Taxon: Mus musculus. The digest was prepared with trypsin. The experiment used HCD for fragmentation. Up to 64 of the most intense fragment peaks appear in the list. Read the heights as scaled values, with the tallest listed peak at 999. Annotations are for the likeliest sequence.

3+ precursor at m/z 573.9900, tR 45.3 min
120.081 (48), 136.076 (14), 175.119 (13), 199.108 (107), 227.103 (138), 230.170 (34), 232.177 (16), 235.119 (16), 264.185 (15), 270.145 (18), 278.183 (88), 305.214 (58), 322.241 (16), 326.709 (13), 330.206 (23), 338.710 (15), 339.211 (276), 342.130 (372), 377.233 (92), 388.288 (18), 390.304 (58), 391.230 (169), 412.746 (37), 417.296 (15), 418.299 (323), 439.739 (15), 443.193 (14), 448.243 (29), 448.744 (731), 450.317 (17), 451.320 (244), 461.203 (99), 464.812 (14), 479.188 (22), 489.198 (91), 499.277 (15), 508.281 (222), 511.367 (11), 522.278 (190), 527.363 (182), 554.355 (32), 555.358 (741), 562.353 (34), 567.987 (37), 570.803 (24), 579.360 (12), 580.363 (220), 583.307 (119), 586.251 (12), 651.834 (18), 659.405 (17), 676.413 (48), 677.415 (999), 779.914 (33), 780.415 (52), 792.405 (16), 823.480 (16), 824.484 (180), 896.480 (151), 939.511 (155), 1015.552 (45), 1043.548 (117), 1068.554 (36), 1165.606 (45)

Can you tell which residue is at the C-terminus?
Lysine, symbol K.

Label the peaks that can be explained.
- 120.081: imm(F)
- 199.108: PE-28 internal
- 227.103: PE internal
- 235.119: HP internal
- 278.183: b2(2+)
- 305.214: cleaved tag
- 326.709: b3(2+)
- 330.206: y3-18(2+)
- 339.211: y3(2+)
- 342.130: PED internal
- 390.304: a1
- 391.230: b4(2+)
- 412.746: y4(2+)
- 418.299: b1
- 439.739: b5-18(2+)
- 448.744: b5(2+)
- 451.320: y1
- 479.188: HPED internal
- 489.198: PEDF internal
- 522.278: b6(2+)
- 527.363: a2
- 555.358: b2
- 562.353: y2-18
- 567.987: parent-18(3+)
- 570.803: b7(2+)
- 580.363: y2
- 583.307: y7(2+)
- 586.251: PEDFP internal
- 651.834: y8(2+)
- 659.405: y3-18
- 677.415: y3
- 824.484: y4
- 896.480: b5
- 939.511: y5
- 1015.552: a6
- 1043.548: b6
- 1068.554: y6
- 1165.606: y7

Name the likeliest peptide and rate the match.
[+304.2071]-LHPEDFPEK[+304.2071] - 99%

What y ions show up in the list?
y1, y2, y3, y4, y5, y6, y7 and y8.

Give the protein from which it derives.
NADH dehydrogenase [ubiquinone] 1 subunit C2 (Ndufc2, Q9CQ54), residues 96 to 104.

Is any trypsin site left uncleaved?
No site was missed.

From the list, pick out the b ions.
b1, b2, b3, b4, b5, b6 and b7.